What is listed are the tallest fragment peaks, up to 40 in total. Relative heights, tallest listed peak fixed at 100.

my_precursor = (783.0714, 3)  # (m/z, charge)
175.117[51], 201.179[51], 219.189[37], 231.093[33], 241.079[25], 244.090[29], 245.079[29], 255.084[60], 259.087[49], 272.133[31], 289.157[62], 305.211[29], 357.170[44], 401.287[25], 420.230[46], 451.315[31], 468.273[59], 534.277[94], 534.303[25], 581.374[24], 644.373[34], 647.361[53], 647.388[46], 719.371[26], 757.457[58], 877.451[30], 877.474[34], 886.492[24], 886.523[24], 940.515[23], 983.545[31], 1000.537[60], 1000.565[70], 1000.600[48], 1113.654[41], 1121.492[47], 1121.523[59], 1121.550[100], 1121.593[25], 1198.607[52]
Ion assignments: {"175.117": "y1 +R", "401.287": "y3 +II", "644.373": "y5 +NE", "757.457": "y6 +I", "886.492": "y7 +E", "1000.537": "y8 +N", "420.230": "b1 +(+304.21)-D", "534.277": "b2 +N", "647.361": "b3 +I", "877.451": "b5 +TE", "1121.523": "b7 +ED", "305.211": "cleaved tag"}
Candidate sequences:
  (+304.21)-DNITEEDLLNEINEIIR	high
Cleavages seen: 11 of 16
Taxon: Arachis hypogaea

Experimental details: This one is from Arachis hypogaea. The sample: run type: fraction series; material: shell; extract: high-pH reversed-phase peptide fraction; itraq channels: mixed treatment conditions. The digestion used trypsin. Data acquired on TripleTOF 5600.